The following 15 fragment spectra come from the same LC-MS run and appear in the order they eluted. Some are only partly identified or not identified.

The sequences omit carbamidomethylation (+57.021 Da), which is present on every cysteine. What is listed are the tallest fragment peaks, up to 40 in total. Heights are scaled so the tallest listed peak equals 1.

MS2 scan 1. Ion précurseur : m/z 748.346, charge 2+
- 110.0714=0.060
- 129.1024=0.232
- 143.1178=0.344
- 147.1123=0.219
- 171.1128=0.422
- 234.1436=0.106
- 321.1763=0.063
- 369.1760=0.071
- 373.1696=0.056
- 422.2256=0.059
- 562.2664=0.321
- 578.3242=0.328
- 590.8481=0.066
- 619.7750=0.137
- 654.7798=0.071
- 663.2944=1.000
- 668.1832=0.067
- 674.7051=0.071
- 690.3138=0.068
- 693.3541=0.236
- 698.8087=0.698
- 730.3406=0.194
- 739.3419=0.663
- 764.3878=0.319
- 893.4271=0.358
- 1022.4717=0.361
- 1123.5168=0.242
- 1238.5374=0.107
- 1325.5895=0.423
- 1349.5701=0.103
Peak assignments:
- y1 +K, 147.1123
- y2 +S, 234.1436
- y3 +S, 321.1763
- y4 +T, 422.2256
- y5 +R, 578.3242
- y6 +D, 693.3541
- y7 +A, 764.3878
- y8 +E, 893.4271
- y9 +E, 1022.4717
- y10 +T, 1123.5168
- y10^2, 562.2664
- y11 +D, 1238.5374
- y11^2, 619.7750
- y12 +S, 1325.5895
- y12^2, 663.2944
- y13^2 +A, 698.8087
- b2 +VA, 171.1128
- b4 +SD, 373.1696
- b13, 1349.5701
- y1-H2O, 129.1024
- y12-NH3^2, 654.7798
- a2, 143.1178
- prec-H2O^2, 739.3419
Peptide: VASDTEEADRTSSK
Reliability: secure
Competing matches: -
Theoretical neutral mass: 1494.6798 Da

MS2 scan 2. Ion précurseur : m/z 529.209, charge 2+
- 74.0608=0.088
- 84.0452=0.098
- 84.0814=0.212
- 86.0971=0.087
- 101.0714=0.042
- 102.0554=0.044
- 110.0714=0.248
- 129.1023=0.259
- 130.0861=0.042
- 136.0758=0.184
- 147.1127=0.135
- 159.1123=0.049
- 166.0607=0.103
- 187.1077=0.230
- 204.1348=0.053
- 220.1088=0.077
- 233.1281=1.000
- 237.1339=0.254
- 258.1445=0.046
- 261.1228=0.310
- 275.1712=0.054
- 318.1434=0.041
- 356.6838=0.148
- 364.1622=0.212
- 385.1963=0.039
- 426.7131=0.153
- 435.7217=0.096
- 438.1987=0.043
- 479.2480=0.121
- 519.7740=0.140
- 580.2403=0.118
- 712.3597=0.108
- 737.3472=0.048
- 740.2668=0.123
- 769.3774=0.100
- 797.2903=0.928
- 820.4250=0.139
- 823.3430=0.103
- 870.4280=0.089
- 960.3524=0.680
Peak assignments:
- y1 +K, 147.1127
- y2 +G, 204.1348
- y3 +C, 364.1622
- y5 +SE, 580.2403
- y6 +C, 740.2668
- y7 +G, 797.2903
- y8 +Y, 960.3524
- b2 +PY, 261.1228
- b3 +G, 318.1434
- y1-H2O, 129.1023
- y1-NH3, 130.0861
- y2-NH3, 187.1077
- a2, 233.1281
- immonium E-H2O, 84.0452
- immonium K-NH3, 84.0814
- immonium E, 102.0554
- immonium Y, 136.0758
Peptide: PYGCSECGK
Reliability: uncertain
Competing matches: PYGCTDCGK, uncertain
Another sequence also explains some of the peaks.

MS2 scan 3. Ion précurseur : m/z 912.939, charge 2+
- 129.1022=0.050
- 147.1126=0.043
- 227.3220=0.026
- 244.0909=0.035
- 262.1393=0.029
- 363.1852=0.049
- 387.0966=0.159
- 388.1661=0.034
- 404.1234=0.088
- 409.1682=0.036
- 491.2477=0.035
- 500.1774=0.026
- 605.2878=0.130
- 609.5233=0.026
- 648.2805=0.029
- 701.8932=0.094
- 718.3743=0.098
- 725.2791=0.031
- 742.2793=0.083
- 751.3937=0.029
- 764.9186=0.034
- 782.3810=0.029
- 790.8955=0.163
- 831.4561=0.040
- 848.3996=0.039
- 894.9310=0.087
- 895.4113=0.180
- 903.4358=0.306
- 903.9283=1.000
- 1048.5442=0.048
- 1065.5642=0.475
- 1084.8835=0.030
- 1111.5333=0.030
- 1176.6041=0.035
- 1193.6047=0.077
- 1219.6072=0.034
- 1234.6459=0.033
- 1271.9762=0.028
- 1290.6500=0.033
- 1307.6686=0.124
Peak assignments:
- y1 +K, 147.1126
- y2 +D, 262.1393
- y3 +T, 363.1852
- y4 +Q, 491.2477
- y5 +N, 605.2878
- y6 +L, 718.3743
- y7 +L, 831.4561
- y9 +PH, 1065.5642
- y10 +Q, 1193.6047
- y11 +N, 1307.6686
- y13^2 +CI, 790.8955
- y14^2 +D, 848.3996
- b2 +QD, 244.0909
- b3 +C, 404.1234
- b10, 1219.6072
- y1-H2O, 129.1022
- y9-NH3, 1048.5442
- y10-NH3, 1176.6041
- y11-NH3, 1290.6500
- y13-NH3^2, 782.3810
- b3-NH3, 387.0966
- b4-NH3, 500.1774
- b6-NH3, 742.2793
- prec-H2O^2, 903.4358
- prec-NH3^2, 903.9283
- internal CIN, 388.1661
Peptide: QDCINQPHLLNQTDK isolated at M+1
Reliability: probable
Competing matches: -
Theoretical neutral mass: 1822.8632 Da

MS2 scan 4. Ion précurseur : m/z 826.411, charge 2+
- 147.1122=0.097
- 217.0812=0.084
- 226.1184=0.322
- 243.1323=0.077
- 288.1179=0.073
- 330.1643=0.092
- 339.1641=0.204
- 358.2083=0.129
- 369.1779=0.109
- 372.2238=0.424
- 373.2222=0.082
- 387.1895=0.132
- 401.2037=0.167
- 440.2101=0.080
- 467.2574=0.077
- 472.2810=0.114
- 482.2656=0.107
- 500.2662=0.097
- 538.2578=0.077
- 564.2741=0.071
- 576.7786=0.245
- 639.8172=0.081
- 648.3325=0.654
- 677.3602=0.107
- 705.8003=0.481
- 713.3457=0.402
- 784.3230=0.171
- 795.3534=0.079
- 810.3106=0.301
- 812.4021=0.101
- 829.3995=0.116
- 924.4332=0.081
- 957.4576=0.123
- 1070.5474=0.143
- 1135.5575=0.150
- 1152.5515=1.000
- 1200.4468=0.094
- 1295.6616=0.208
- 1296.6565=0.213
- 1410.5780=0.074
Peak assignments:
- y1 +K, 147.1122
- y3 +PQ, 372.2238
- y7, 829.3995
- y8 +Q, 957.4576
- y9 +L, 1070.5474
- y11 +PQ, 1295.6616
- y11^2, 648.3325
- y11-NH3^2, 639.8172
- b3-H2O, 339.1641
- b5-H2O, 564.2741
- b6-H2O, 677.3602
- internal QPQL, 467.2574
- y11 M+1, 1296.6565
Peptide: Q[+0.9840]VQPQLQQEAEPQK
Reliability: uncertain
Competing matches: QVQ[+0.9840]PQLQQEAEPQK, outside chance; QVQPQLQQEAEPQK isolated at M+1, outside chance
Probable second peptide in the scan: VASELPQDVPEEPNK/2 at m/z 826.41, with y3 358.2083, b4 387.1895, y6 713.3457, y10 1152.5515

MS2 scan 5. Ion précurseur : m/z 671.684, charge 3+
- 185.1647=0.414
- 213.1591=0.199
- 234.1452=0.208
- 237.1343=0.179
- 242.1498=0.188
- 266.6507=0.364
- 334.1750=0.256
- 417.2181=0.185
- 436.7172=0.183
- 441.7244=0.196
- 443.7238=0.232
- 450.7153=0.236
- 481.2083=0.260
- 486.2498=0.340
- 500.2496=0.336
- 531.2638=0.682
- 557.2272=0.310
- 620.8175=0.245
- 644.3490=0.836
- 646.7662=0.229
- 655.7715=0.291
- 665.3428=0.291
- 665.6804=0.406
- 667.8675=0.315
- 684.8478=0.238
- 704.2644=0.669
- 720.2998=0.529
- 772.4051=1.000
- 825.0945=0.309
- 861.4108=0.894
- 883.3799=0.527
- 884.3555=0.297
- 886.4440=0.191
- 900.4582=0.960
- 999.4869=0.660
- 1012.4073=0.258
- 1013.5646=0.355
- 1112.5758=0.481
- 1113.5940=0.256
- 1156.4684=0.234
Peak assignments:
- y3 +NQR, 417.2181
- y4 +N, 531.2638
- y5 +L, 644.3490
- y6 +Q, 772.4051
- y7 +Q, 900.4582
- y8 +L, 1013.5646
- prec-H2O^3, 665.6804
Peptide: [+43.0058]-AKPSHSSYVLQQLNNQR
Reliability: probable
Competing matches: -
Theoretical neutral mass: 2012.0188 Da
Probable second peptide in the scan: VHCFCPGGSEYYCYSK/3 at m/z 671.94, with y2 234.1452, b2 237.1343, b5 704.2644, y5 720.2998, y7 1012.4073, y9 1156.4684

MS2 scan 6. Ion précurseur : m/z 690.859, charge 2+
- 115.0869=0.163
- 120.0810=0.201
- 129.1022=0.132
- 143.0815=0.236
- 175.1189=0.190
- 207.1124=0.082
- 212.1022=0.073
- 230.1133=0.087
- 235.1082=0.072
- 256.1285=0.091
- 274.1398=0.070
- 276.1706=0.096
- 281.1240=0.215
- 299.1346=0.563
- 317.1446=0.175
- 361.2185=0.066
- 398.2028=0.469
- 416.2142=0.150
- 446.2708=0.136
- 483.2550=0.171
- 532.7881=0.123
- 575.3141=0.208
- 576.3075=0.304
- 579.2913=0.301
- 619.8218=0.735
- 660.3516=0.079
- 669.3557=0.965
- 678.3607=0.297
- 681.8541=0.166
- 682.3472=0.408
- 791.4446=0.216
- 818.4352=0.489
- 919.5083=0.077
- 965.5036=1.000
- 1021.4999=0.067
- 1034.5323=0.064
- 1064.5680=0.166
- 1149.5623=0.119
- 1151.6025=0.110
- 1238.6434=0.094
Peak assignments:
- y1 +R, 175.1189
- y4 +ATV, 446.2708
- y5 +E, 575.3141
- y7 +KD, 818.4352
- y8 +F, 965.5036
- y8^2, 483.2550
- y9 +V, 1064.5680
- y9^2, 532.7881
- y10 +S, 1151.6025
- y10^2, 576.3075
- y11 +S, 1238.6434
- y11^2, 619.8218
- b1 +[+43.0058]-V, 143.0815
- b2 +S, 230.1133
- b3 +S, 317.1446
- b4 +V, 416.2142
- b2-H2O, 212.1022
- b3-H2O, 299.1346
- b4-H2O, 398.2028
- a1, 115.0869
- prec-H2O^2, 681.8541
- prec-NH3^2, 682.3472
- internal SSV-H2O, 256.1285
- internal SSV, 274.1398
- internal FK, 276.1706
- immonium F, 120.0810
Peptide: [+43.0058]-VSSVFKDEATVR
Reliability: secure
Competing matches: -
Theoretical neutral mass: 1379.7045 Da

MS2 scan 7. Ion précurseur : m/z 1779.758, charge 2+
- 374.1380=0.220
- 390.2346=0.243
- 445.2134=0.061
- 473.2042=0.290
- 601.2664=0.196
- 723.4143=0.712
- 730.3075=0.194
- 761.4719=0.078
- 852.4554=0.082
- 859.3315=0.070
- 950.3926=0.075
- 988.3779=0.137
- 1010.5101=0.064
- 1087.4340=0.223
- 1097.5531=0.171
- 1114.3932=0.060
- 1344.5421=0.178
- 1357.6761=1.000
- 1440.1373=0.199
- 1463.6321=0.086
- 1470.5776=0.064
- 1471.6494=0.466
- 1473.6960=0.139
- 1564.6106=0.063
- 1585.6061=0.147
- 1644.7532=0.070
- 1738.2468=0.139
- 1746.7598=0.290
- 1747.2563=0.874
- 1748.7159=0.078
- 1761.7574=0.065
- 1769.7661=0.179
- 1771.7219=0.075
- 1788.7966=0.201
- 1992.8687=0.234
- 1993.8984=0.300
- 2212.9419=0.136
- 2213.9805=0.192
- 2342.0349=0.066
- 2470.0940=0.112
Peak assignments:
- y4, 390.2346
- y7 +PHV, 723.4143
- y8 +E, 852.4554
- y10 +SA, 1010.5101
- y11 +S, 1097.5531
- y13 +PY, 1357.6761
- y16 +GDD, 1644.7532
- y18 +GS, 1788.7966
- y20 +GF, 1992.8687
- y22 +GY, 2212.9419
- y23 +E, 2342.0349
- y24 +Q, 2470.0940
- y28^2, 1463.6321
- b8, 730.3075
Peptide: QGSGSSQ[+0.9840]PMEVQEGYGFGSGDDPYSSAEPHVSGVK
Reliability: uncertain
Competing matches: Q[+0.9840]GSGSSQPMEVQEGYGFGSGDDPYSSAEPHVSGVK, outside chance; QGSGSSQPMEVQEGYGFGSGDDPYSSAEPHVSGVK isolated at M+1, outside chance

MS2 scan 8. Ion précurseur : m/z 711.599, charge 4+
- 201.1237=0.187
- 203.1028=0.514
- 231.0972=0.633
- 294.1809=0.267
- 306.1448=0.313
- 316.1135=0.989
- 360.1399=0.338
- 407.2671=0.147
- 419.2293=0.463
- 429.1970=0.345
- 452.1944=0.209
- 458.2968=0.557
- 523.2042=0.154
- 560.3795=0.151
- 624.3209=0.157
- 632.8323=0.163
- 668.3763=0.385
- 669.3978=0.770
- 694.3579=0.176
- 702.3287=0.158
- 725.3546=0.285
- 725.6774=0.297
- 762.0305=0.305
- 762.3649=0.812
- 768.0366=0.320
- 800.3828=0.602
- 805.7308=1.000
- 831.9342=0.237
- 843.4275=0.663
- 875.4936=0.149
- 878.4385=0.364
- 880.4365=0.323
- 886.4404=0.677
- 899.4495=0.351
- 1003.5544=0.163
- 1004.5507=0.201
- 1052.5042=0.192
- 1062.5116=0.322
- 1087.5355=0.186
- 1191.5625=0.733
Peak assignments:
- y5, 560.3795
- y14^2, 831.9342
- y19^2, 1087.5355
- y19^3, 725.3546
- y20^3 +Q, 768.0366
- y21^3 +I, 805.7308
- y22^3 +L, 843.4275
- y23^3 +E, 886.4404
- b3 +DAE, 316.1135
- b4 +L, 429.1970
- y15-H2O^2, 880.4365
Peptide: DAELIQAGHMDSRLDELCNDIATKK
Reliability: probable
Competing matches: -
Theoretical neutral mass: 2842.3589 Da

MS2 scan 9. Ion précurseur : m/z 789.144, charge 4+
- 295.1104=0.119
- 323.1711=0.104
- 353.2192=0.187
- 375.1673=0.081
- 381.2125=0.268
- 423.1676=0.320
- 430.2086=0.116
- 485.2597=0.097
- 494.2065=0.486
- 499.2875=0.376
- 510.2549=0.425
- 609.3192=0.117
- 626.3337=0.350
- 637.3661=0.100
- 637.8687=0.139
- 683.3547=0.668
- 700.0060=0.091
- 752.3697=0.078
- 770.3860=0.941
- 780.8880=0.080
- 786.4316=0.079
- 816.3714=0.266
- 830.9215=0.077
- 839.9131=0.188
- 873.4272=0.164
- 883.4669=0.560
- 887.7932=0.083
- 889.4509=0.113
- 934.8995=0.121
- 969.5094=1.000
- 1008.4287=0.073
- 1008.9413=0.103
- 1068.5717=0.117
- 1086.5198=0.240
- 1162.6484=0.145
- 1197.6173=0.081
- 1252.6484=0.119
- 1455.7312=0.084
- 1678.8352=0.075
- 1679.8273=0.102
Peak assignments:
- y6, 626.3337
- y7 +G, 683.3547
- y8 +S, 770.3860
- y9 +L, 883.4669
- b2 +M[+15.9949]F, 295.1104
- b3 +Q, 423.1676
- b4 +A, 494.2065
- b8, 816.3714
- b16^2, 873.4272
- b22^2, 1086.5198
- y8-H2O, 752.3697
- b4-CH4SO, 430.2086
- internal APPG, 323.1711
- internal YPGG, 375.1673
Peptide: M[+15.9949]FQAPPGAPPPHPQLYPGGTGGVLSGPPMGPK
Reliability: probable
Competing matches: -
Theoretical neutral mass: 3152.5576 Da

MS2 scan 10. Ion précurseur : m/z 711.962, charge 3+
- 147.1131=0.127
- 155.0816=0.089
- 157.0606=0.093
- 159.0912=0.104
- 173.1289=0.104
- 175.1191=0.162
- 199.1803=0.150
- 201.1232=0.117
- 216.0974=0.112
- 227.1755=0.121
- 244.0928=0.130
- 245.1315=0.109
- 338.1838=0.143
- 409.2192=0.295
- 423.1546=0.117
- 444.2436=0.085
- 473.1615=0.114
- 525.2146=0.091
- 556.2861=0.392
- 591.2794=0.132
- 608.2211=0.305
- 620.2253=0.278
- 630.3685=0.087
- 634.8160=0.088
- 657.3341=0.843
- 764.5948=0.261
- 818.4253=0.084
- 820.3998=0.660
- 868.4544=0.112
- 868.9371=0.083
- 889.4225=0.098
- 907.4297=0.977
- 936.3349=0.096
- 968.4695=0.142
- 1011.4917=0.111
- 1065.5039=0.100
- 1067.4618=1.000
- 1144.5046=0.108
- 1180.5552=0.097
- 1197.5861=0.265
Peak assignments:
- y1 +R, 175.1191
- y2 +Y, 338.1838
- y3 +A, 409.2192
- y4 +F, 556.2861
- y5 +T, 657.3341
- y6 +Y, 820.3998
- y7 +S, 907.4297
- y8 +C, 1067.4618
- y9 +L, 1180.5552
- b2 +NE, 244.0928
- b4 +DN, 473.1615
- b5 +F, 620.2253
- y7-H2O, 889.4225
- a2, 216.0974
- internal SL-CO, 173.1289
- internal SL, 201.1232
Peptide: NEDNFSCSLCSYTFAYR
Reliability: secure
Competing matches: -
Theoretical neutral mass: 2132.8568 Da

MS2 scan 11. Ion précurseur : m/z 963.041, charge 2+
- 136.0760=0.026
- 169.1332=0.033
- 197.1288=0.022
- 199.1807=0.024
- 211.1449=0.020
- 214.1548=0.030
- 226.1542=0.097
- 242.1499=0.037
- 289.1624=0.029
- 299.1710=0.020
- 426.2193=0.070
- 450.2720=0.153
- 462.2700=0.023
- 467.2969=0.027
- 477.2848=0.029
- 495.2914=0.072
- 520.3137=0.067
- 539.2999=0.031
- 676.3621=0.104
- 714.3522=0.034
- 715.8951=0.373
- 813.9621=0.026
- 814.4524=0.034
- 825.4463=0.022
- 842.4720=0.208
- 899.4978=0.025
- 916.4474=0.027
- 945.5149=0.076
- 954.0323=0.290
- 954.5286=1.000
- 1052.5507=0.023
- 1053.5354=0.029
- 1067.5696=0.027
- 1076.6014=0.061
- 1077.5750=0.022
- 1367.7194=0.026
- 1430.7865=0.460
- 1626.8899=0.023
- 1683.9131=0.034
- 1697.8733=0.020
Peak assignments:
- y2 +NR, 289.1624
- y3 +H, 426.2193
- y4 +L, 539.2999
- y5 +H, 676.3621
- y9, 1076.6014
- y13, 1430.7865
- y13^2, 715.8951
- y15 +PV, 1626.8899
- y15^2, 813.9621
- y16 +G, 1683.9131
- y16^2, 842.4720
- b2 +QI, 242.1499
- b3 +G, 299.1710
- b5 +PV, 495.2914
- b5-H2O, 477.2848
- a2, 214.1548
- a5, 467.2969
- prec-H2O^2, 954.0323
- prec-NH3^2, 954.5286
- internal PV-CO, 169.1332
- internal PV, 197.1288
Peptide: QIGPVPGSLSSLLHLHNR
Reliability: probable
Competing matches: -
Theoretical neutral mass: 1924.0643 Da

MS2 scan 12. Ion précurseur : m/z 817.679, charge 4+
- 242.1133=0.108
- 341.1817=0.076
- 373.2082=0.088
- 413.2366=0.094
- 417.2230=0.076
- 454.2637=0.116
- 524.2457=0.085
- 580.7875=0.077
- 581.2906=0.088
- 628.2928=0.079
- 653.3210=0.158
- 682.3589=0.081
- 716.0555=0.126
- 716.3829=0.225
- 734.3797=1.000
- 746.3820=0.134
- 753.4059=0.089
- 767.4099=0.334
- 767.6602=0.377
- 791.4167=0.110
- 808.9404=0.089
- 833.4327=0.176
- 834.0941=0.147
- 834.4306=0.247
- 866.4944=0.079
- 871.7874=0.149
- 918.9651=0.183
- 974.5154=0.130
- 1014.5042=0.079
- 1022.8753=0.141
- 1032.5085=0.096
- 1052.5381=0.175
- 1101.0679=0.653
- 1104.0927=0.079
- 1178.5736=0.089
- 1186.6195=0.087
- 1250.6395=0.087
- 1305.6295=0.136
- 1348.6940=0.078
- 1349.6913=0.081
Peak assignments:
- y6, 746.3820
- y15^2, 918.9651
- y18^2 +PGI, 1052.5381
- y19^2 +P, 1101.0679
- y19^3, 734.3797
- y22^2 +EGL, 1250.6395
- y22^3, 834.0941
- y23^3 +I, 871.7874
- y28^3, 1022.8753
- y28^4, 767.4099
- b6-H2O, 524.2457
- internal PGS, 242.1133
- internal PGSV, 341.1817
- internal IIEG, 413.2366
- internal PGSVI, 454.2637
- y28^4 M+1, 767.6602
- y22^3 M+1, 834.4306
Peptide: SNPGSVIIEGLPPGIPFRKPCTFGSQNLER
Reliability: uncertain
Competing matches: -

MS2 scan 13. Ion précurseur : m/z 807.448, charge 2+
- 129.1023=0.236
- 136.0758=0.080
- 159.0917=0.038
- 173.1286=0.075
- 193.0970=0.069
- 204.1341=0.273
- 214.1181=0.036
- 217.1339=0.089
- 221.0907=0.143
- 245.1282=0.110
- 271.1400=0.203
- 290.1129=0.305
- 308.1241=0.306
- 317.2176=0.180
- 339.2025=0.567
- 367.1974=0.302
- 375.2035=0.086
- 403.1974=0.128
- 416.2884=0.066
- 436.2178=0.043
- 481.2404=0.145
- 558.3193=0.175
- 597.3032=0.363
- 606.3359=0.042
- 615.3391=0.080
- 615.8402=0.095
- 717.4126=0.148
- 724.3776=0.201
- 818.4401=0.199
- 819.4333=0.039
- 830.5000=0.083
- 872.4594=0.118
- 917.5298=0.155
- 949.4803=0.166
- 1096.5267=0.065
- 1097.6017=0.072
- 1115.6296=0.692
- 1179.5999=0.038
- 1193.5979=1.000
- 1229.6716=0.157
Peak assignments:
- y2 +GK, 204.1341
- y3 +I, 317.2176
- y4 +V, 416.2884
- y7 +DSV, 717.4126
- y8 +I, 830.5000
- y9 +S, 917.5298
- y11 +PT, 1115.6296
- y11^2, 558.3193
- y12 +N, 1229.6716
- y12^2, 615.3391
- y1-H2O, 129.1023
- y12-H2O^2, 606.3359
- b4-NH3, 367.1974
- b5-NH3, 481.2404
- b12-H2O, 1179.5999
- internal GVN, 271.1400
- y12^2 M+1, 615.8402
Peptide: QVGVNPTSIDSVVIGK isolated at M+1
Reliability: probable
Competing matches: -
Theoretical neutral mass: 1611.8832 Da

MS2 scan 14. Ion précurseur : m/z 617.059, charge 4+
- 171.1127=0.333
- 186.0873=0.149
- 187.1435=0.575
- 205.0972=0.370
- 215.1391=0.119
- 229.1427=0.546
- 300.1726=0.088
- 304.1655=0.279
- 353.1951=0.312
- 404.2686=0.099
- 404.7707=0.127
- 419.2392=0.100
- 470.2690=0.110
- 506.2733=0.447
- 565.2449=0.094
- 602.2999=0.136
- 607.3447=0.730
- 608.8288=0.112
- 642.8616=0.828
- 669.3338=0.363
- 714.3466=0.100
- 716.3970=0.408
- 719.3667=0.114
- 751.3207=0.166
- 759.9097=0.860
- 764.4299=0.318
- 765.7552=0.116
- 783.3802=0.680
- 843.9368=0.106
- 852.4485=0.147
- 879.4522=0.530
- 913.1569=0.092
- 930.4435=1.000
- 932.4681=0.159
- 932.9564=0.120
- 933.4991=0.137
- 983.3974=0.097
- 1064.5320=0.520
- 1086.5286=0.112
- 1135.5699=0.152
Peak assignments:
- y6^2, 404.2686
- y10^2, 607.3447
- y11^2 +A, 642.8616
- y12^2 +F, 716.3970
- y13^2 +S, 759.9097
- y15^2 +GQ, 852.4485
- y16^2 +C, 932.4681
- b2 +TL, 215.1391
- b6, 602.2999
- y15-NH3^2, 843.9368
- a2, 187.1435
Peptide: TLGCGLCGQSFAGAYDLLLHRR
Reliability: probable
Competing matches: -
Theoretical neutral mass: 2464.2104 Da

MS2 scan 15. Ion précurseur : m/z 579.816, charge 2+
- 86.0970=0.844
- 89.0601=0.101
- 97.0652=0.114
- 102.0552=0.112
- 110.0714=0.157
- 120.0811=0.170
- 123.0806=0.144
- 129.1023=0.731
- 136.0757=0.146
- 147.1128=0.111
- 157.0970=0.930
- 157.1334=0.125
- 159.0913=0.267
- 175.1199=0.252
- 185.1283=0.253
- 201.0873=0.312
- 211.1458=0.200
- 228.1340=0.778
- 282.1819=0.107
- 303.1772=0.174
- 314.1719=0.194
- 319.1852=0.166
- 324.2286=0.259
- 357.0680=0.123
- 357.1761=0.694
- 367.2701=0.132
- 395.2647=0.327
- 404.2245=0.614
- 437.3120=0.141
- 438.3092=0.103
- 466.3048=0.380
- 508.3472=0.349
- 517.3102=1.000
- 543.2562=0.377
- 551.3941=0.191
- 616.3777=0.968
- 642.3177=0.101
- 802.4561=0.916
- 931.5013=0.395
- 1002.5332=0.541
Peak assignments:
- y1 +R, 175.1199
- y2 +Q, 303.1772
- y3 +T, 404.2245
- y4 +L, 517.3102
- y5 +V, 616.3777
- y6 +W, 802.4561
- y7 +E, 931.5013
- y8 +A, 1002.5332
- b1 +[+43.0058]-L, 157.0970
- b2 +A, 228.1340
- b3 +E, 357.1761
- b4 +W, 543.2562
- b5 +V, 642.3177
- a1, 129.1023
- internal AE, 201.0873
- immonium L/I, 86.0970
- immonium E, 102.0552
- immonium W, 159.0913
Peptide: [+43.0058]-LAEWVLTQR
Reliability: secure
Competing matches: -
Theoretical neutral mass: 1157.6193 Da

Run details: Sampled organism(s): Homo sapiens. Digestion was done with trypsin. Fragmentation type: HCD.